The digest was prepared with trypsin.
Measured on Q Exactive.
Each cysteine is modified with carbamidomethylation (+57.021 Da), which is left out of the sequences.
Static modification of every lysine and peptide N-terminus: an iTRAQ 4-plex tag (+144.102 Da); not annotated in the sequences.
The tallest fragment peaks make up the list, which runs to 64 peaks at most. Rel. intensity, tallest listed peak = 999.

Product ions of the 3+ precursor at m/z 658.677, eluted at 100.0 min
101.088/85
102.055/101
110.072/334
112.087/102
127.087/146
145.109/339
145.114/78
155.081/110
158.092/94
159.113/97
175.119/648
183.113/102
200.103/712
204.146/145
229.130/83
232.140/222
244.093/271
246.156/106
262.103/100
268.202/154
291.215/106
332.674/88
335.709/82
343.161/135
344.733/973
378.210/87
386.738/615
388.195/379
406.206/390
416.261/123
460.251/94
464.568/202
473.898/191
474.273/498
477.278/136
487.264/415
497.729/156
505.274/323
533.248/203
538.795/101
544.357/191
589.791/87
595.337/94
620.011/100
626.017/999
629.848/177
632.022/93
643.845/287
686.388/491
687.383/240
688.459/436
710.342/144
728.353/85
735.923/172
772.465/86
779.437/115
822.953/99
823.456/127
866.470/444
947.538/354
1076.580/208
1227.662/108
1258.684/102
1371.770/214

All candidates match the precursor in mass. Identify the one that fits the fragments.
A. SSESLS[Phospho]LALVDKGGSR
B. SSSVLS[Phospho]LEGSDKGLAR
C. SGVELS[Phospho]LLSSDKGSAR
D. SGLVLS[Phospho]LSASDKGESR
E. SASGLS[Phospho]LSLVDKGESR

SSSVLS[Phospho]LEGSDKGLAR, listed as B. Ion types: b and y; matched: 2 for A, 13 for B, 3 for C, 2 for D and 2 for E.

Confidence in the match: 99%
Fragment matches: imm E = 102.055; imm R-NH3 = 112.087; intact tag = 145.109; y1-NH3+ = 158.092; y1+ = 175.119; a1+ = 204.146; y2-NH3+ = 229.130; b1+ = 232.140; y2+ = 246.156; y5++ = 344.733; a3+ = 378.210; b3-H2O+ = 388.195; b3+ = 406.206; y4+ = 416.261; y8++ = 474.273; a4+ = 477.278; b4-H2O+ = 487.264; b4+ = 505.274; y9++ = 538.795; y10++ = 595.337; precursor-H3PO4+++ = 626.017; y11-H3PO4++ = 629.848; y12-H3PO4++ = 686.388; b6-H3PO4+ = 687.383; y5+ = 688.459; y13-H3PO4++ = 735.923; y14-H3PO4++ = 779.437; y15-H3PO4++ = 822.953; y15-H3PO4++ iso1 = 823.456; y8+ = 947.538; y9+ = 1076.580; y11-H3PO4+ = 1258.684; y12-H3PO4+ = 1371.770